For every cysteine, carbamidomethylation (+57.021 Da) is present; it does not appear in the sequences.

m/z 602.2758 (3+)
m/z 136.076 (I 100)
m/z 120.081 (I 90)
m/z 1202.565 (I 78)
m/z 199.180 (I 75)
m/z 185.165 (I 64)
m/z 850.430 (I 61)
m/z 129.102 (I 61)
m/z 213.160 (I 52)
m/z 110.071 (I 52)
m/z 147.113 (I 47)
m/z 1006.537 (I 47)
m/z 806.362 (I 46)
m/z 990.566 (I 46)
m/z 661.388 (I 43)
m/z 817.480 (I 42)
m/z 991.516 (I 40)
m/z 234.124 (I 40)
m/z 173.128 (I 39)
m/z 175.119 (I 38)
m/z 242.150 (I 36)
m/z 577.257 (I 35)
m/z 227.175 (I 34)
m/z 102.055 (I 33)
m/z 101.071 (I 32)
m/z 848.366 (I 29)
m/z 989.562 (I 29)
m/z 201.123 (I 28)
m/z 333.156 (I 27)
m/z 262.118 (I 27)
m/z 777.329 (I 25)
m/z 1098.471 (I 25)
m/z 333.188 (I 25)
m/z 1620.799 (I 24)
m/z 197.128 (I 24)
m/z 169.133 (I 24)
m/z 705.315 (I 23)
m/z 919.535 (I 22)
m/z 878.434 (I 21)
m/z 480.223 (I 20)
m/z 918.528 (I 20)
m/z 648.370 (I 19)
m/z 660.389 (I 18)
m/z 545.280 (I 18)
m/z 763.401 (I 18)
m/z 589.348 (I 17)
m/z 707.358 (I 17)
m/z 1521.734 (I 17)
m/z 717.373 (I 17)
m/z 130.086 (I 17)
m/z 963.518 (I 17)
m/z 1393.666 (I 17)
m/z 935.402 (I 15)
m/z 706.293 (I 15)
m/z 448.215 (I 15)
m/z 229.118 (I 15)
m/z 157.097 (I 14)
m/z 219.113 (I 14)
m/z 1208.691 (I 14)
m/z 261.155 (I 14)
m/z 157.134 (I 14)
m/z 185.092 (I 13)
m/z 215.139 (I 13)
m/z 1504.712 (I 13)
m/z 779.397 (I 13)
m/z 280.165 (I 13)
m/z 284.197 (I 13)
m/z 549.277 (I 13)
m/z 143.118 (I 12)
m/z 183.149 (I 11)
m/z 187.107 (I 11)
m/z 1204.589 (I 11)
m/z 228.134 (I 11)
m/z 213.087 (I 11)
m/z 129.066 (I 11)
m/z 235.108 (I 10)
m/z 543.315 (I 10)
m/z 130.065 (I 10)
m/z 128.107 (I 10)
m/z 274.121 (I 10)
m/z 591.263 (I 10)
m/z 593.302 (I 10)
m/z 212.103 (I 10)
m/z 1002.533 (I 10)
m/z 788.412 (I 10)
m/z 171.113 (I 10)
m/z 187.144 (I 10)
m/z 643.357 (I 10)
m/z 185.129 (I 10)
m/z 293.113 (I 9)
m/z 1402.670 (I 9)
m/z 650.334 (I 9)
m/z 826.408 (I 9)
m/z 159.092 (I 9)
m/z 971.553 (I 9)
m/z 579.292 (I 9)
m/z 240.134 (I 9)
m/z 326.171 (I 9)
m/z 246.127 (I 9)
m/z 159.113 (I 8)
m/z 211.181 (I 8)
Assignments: {"101.07": "Q immonium", "102.06": "E immonium", "120.08": "F immonium", "136.08": "Y immonium", "175.12": "y1", "234.12": "a2", "262.12": "b2", "333.16": "b3", "333.19": "y3", "448.22": "y4", "480.22": "b4", "577.26": "y5", "579.29": "b5", "705.32": "y6", "806.36": "y7", "935.40": "y8", "1098.47": "y9"}
Best hit: NFAFVQYETQEDASR [99%]
Modifications: none
Matched intensity: 25%
Residues whose order the peaks leave open: N1-F2, A13-S14

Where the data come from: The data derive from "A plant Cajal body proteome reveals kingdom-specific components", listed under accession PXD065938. Species: Nicotiana benthamiana. Conditions of this sample: material: leaf nuclear fractions and isolated Cajal bodies; extract: fluorescence-activated sorted nuclei and particles, crosslink reversed; method: label-free, Orbitrap Exploris 480, top20 HCD; pooled peak list. The protease used was trypsin. Fragment m/z values are singly charged equivalents where a charge could be assigned, and as recorded otherwise.